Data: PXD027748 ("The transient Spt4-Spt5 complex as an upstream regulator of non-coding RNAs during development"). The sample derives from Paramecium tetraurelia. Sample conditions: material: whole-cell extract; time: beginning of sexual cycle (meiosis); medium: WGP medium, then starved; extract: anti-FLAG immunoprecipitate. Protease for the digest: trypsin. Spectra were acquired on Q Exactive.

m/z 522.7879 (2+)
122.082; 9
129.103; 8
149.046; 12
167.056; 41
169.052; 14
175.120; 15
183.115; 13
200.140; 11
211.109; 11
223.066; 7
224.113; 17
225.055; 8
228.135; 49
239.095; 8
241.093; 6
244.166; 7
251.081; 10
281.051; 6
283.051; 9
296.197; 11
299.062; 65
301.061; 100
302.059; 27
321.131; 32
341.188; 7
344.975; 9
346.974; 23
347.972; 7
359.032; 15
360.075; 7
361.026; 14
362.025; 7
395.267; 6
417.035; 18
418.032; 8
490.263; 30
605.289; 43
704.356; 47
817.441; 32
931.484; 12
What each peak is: y1 (175.120) | y4 (490.263) | y5 (605.289) | y6 (704.356) | y7 (817.441) | y8 (931.484) | b2 (228.135) | b2-17 (211.109) | a2 (200.140)
Call: LNIVDLSDR
Probability correct: 99%
Could also be: nothing close
Mass error: +0.1 ppm | Bond coverage: 6 of 8 | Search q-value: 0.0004 | Residues whose order the peaks leave open: L6-D8